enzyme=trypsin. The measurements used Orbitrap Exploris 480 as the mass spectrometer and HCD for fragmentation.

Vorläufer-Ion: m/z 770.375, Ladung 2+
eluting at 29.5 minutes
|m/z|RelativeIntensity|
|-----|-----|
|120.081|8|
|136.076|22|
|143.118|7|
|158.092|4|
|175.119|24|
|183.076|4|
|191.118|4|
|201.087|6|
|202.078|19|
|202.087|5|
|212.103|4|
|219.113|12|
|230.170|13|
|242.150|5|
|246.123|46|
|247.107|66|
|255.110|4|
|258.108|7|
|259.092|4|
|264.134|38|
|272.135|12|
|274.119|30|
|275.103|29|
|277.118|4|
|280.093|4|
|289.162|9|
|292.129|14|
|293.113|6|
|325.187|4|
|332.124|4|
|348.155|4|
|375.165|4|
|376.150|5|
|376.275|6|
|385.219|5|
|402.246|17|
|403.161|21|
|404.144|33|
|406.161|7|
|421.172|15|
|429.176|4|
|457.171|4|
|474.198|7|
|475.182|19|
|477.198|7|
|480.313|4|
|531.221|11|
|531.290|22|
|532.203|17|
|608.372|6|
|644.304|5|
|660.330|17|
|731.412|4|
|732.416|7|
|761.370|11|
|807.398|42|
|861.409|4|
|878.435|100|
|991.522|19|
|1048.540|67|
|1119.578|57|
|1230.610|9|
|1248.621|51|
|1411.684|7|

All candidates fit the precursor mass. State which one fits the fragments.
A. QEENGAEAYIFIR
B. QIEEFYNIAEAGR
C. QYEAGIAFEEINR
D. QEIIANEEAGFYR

Choice C, QYEAGIAFEEINR.

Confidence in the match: high
Ion assignments: 120.081 = imm(F), 136.076 = imm(Y), 158.092 = y1-NH3, 175.119 = y1, 183.076 = internal-EA-H2O, 191.118 = internal-AF-CO, 201.087 = internal-EA, 219.113 = internal-AF, 242.150 = internal-AGI, 258.108 = internal-EAG, 259.092 = internal-EE, 264.134 = a2, 272.135 = y2-NH3, 274.119 = b2-H2O, 275.103 = b2-NH3, 277.118 = internal-FE, 289.162 = y2, 292.129 = b2, 293.113 = internal-YE, 348.155 = internal-AFE, 385.219 = y3-NH3, 402.246 = y3, 403.161 = b3-H2O, 404.144 = b3-NH3, 406.161 = internal-FEE, 421.172 = b3, 474.198 = b4-H2O, 475.182 = b4-NH3, 477.198 = internal-AFEE, 531.221 = b5-H2O, 531.290 = y4, 532.203 = b5-NH3, 644.304 = b6-H2O, 660.330 = y5, 761.370 = precursor-H2O^2, 807.398 = y6, 861.409 = y7-NH3, 878.435 = y7, 991.522 = y8, 1048.540 = y9, 1119.578 = y10, 1230.610 = y11-H2O, 1248.621 = y11, 1411.684 = y12